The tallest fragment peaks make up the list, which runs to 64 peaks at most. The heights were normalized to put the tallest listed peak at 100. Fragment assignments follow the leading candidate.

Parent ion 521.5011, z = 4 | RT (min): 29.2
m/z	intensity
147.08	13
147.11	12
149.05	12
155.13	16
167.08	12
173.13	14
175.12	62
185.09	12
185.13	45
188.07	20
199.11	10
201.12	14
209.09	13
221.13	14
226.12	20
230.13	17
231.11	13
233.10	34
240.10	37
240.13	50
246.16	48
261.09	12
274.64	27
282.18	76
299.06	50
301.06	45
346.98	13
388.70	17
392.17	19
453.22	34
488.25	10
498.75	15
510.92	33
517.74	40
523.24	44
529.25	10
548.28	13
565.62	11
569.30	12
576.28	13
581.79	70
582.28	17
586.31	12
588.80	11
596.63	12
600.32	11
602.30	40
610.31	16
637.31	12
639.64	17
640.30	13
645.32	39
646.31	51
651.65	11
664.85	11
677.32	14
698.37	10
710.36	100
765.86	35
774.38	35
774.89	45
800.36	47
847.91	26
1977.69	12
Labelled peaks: 175.12: y1; 188.07: y3-NH3(2+); 233.10: a2; 261.09: b2; 274.64: y4(2+); 388.70: y6(2+); 392.17: y3; 453.22: y7(2+); 517.74: y8(2+); 548.28: y4; 565.62: y13(3+); 581.79: y9(2+); 637.31: y10-H2O(2+); 646.31: y10(2+); 710.36: y11(2+); 765.86: y12-NH3(2+); 774.38: y12(2+); 774.89: y12(2+) iso1; 847.91: y13(2+)
Plausible peptides: {"MEQFQKEKEELDRGC(cam)R": "near certain, 99%"}
Formula: C85H139N27O30S2
Calculated monoisotopic mass: 2081.9623 Da
Matched intensity: 40%
Bonds covered: 12 of 15
Source protein: Hsp90 co-chaperone Cdc37 (CDC37, Q16543)
Organism: Homo sapiens
Neutral mass: 2081.975 Da
Order not fixed by the main ion series: M1-E2, L11-D12, G14-C15

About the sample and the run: Sample: Homo sapiens. Recorded for this sample: material: cultured colon cancer cells; method: Q Exactive LC-MS/MS. Digestion enzyme: trypsin. Precursors were fragmented using HCD.